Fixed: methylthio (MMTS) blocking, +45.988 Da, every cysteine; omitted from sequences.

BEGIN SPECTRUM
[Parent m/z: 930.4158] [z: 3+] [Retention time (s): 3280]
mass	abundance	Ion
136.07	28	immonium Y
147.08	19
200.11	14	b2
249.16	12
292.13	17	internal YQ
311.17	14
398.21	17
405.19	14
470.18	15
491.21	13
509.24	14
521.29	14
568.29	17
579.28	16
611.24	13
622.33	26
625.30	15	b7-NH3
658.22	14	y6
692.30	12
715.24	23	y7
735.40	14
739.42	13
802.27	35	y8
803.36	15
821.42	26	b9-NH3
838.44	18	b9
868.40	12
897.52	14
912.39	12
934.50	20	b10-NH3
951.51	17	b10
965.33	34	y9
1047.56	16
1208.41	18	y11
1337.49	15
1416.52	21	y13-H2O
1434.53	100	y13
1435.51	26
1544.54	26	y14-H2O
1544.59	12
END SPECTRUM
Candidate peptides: {"AQITNGGPVILYQPENEYSGGCCGVK": "90%"}
PTMs: only the fixed ones | Calculated monoisotopic mass: 2788.2329 Da | Precursor mass error: -2.6 ppm | Explained intensity: 54% | Backbone bonds with an ion: 9 of 25 | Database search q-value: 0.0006 | Neutral mass: 2788.226 Da | Order not shown by the fragments: A1-Q2, I3-V9, L11-Q13, P14-E15, N16-E17, G21-K26

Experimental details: The proteins were cleaved with trypsin. These spectra were measured on TripleTOF 5600.